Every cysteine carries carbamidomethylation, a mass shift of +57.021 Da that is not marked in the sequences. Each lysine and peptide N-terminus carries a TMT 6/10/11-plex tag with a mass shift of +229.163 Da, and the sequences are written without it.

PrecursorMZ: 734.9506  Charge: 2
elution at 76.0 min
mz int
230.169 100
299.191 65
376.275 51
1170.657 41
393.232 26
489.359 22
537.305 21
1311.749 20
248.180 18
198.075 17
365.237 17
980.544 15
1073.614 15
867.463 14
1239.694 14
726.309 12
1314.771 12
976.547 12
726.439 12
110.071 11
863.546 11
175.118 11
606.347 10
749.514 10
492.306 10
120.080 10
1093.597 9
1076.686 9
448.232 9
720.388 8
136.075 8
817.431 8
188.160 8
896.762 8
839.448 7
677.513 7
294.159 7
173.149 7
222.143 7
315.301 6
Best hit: YVNNFILK (0.99)
Chemical formula: C65[13C]8H115N13[15N]2O16
Mass error: +0.8 ppm
Measured neutral mass: 1467.887 Da
Peak annotations: 120.080 = immonium F | 136.075 = immonium Y | 230.169 = intact tag | 365.237 = a1 | 376.275 = y1 | 393.232 = b1 | 489.359 = y2 | 492.306 = b2 | 606.347 = b3 | 720.388 = b4 | 726.439 = p-17^2 | 749.514 = y4 | 863.546 = y5 | 867.463 = b5 | 980.544 = b6 | 1076.686 = y7

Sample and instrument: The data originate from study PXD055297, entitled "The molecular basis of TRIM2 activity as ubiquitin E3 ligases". Organisms in this study: Homo sapiens and Mus musculus. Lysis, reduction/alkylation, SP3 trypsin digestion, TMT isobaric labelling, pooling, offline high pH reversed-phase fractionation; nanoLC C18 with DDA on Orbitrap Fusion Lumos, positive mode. Sample details: method: TMT isobaric labelling, high pH reversed-phase fractionation, nanoLC-MS/MS DDA; fraction: fraction 7. For digestion, trypsin was used. The technique used to fragment the peptides was HCD.